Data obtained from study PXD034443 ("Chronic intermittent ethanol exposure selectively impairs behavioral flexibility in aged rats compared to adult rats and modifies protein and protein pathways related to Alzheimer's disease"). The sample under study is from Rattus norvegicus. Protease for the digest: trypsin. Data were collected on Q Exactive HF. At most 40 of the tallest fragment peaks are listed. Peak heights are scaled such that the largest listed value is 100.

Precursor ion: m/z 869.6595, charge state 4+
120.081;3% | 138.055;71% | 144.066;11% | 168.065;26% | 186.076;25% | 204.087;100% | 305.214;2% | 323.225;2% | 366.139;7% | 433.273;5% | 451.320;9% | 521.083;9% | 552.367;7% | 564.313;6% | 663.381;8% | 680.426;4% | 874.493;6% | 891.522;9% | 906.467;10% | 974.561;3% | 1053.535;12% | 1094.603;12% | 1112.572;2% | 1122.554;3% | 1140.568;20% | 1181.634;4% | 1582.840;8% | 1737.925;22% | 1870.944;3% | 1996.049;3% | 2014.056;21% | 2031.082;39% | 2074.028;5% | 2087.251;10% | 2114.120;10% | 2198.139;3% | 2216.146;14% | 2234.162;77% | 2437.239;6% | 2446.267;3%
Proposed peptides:
  (tmtpro)-QMVENFSPNQTK(tmtpro) with an N-glycan of composition HexNAc4Hex3Fuc1 (+1444.534 Da) (unlocalised) [0.90]
Observed mass: 3474.609 Da
Assigned peaks: 451.32 (y1) | 552.37 (y2) | 680.43 (y3) | 891.52 (y5) | 433.27 (b1) | 564.31 (b2) | 663.38 (b3) | 906.47 (b5) | 1053.54 (b6) | 1140.57 (b7) | 874.49 (y5-NH3) | 1122.55 (b7-H2O) | 1112.57 (a7) | 138.06 (oxonium HexNAc fragment) | 144.07 (oxonium HexNAc fragment) | 168.07 (oxonium HexNAc-2H2O) | 186.08 (oxonium HexNAc-H2O) | 204.09 (oxonium HexNAc) | 366.14 (oxonium HexHexNAc) | 2031.08 (Y0) | 2234.16 (Y1) | 2437.24 (Y2) | 120.08 (imm(F)) | 305.21 (cleaved tag)